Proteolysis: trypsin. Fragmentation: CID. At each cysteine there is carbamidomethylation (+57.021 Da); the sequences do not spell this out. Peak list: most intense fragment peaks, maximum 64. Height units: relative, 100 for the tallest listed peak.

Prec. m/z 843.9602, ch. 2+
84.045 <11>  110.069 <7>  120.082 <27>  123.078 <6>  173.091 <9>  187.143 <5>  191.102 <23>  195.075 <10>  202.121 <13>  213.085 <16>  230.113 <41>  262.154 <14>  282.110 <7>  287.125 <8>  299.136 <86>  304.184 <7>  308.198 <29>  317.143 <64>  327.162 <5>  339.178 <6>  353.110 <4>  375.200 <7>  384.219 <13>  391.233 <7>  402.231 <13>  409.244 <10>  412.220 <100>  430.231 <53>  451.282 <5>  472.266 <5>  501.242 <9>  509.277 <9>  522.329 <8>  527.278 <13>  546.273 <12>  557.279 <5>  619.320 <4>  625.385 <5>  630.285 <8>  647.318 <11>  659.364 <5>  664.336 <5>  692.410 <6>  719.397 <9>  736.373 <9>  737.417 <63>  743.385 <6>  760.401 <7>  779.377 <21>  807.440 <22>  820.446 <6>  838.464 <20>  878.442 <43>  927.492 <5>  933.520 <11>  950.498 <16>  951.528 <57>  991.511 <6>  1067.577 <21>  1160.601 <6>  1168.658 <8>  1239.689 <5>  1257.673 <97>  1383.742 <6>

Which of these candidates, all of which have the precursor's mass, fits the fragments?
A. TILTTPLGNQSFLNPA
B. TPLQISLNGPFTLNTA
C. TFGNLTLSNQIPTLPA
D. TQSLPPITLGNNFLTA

TQSLPPITLGNNFLTA, choice D. Matched b and y ions per candidate: 0 for A, 2 for B, 0 for C and 12 for D.

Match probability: 99%
Labelled peaks:
84.045 immonium Q-NH3
120.082 immonium F
173.091 y_2-H2O
191.102 y_2
202.121 a_2
213.085 b_2-NH3
230.113 b_2
299.136 b_3-H2O
304.184 y_3
308.198 internal-LPP
317.143 b_3
375.200 internal-NFL
402.231 a_4
409.244 internal-PPIT
412.220 b_4-H2O
430.231 b_4
509.277 b_5-H2O
522.329 internal-PPITL
527.278 b_5
719.397 b_7-H2O
736.373 y_7
737.417 b_7
820.446 b_8-H2O
838.464 b_8
950.498 y_9
1239.689 y_12-H2O
1257.673 y_12
1383.742 b_13